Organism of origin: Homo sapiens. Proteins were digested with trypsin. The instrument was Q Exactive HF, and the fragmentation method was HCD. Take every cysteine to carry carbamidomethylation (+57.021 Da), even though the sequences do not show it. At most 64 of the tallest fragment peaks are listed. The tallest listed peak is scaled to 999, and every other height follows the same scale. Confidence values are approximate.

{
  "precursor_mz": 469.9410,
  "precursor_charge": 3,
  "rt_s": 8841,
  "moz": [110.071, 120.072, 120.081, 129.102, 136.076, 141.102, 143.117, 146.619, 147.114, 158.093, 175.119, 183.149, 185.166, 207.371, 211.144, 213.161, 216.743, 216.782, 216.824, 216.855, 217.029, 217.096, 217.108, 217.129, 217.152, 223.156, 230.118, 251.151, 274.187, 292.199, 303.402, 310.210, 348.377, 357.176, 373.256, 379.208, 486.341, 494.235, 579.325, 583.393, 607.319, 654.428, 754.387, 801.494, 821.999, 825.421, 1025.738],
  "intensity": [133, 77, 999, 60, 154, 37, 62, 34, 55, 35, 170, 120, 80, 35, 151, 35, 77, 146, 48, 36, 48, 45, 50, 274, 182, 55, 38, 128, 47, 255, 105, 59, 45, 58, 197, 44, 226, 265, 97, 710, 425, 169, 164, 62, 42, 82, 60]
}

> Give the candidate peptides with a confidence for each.
HLQDLFAPLVVR
Confidence: 99%

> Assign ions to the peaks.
{"imm. H": 110.071, "imm. F": 120.081, "y1-NH3+": 158.093, "y1+": 175.119, "int PL-CO": 183.149, "int LV-CO": 185.166, "int PL": 211.144, "int LV": 213.161, "a2+": 223.156, "b2+": 251.151, "y2+": 274.187, "y5++": 292.199, "int PLV": 310.210, "int LQD": 357.176, "y3+": 373.256, "b3+": 379.208, "y4+": 486.341, "b4+": 494.235, "a5+": 579.325, "y5+": 583.393, "b5+": 607.319, "y6+": 654.428, "b6+": 754.387, "y7+": 801.494, "b7+": 825.421}

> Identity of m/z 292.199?
m/z 292.199 is due to y5++, that is, the last 5 residues (PLVVR), charge 2+.